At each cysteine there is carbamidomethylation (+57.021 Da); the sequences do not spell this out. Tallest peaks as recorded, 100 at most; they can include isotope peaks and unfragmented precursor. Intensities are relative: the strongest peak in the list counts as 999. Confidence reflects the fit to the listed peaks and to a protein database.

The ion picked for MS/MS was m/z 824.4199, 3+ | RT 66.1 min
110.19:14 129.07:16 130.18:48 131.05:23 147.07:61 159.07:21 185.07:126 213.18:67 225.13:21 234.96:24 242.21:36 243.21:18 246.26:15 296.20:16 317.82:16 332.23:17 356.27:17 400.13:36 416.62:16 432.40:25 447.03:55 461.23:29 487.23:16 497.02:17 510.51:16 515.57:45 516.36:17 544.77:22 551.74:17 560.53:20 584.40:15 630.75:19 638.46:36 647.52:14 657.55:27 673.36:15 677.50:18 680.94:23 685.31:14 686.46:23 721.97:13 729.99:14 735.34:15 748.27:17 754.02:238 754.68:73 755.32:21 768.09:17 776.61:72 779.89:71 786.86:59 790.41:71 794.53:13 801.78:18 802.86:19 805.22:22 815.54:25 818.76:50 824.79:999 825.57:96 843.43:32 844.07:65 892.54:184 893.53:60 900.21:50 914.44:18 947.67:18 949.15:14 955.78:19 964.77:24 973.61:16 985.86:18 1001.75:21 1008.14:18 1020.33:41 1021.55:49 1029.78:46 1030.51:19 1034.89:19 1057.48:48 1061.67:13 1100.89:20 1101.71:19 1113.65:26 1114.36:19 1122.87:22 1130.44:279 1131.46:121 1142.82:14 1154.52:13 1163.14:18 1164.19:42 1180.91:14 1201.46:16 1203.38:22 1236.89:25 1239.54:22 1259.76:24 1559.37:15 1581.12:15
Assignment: IVSDEEIKGELASAHPYAEWVK
Confidence in the match: 99%
Elemental formula: C112H171N27O36 | Intensity explained: 36% | Cleavages seen: 11 of 21 | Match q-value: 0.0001 | Order not shown by the fragments: S3-E5, G9-A14, P16-E19
Peaks accounted for:
110.19  immonium H
129.07  y1-H2O
130.18  y1-NH3
147.07  y1
159.07  immonium W
185.07  a2
213.18  b2
246.26  y2
432.40  y3
447.03  y7++
515.57  y8++
673.36  b6
721.97  b14++
754.02  y20+++
786.86  y21+++
790.41  b15++
818.76  prec-H2O+++
843.43  y15++
892.54  y7
893.53  y7 M+1
900.21  y16++
914.44  b8
964.77  y17++
1113.65  b20++
1130.44  y20++
1163.14  b21++

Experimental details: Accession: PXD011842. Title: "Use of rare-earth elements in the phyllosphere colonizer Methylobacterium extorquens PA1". Derived from Methylorubrum extorquens PA1. Sample conditions: strain: PA1; material: bacterial cells. Proteolysis: trypsin. MS instrument: Orbitrap Fusion | fragmentation: HCD. Fragment m/z values are accurate only to about 0.5.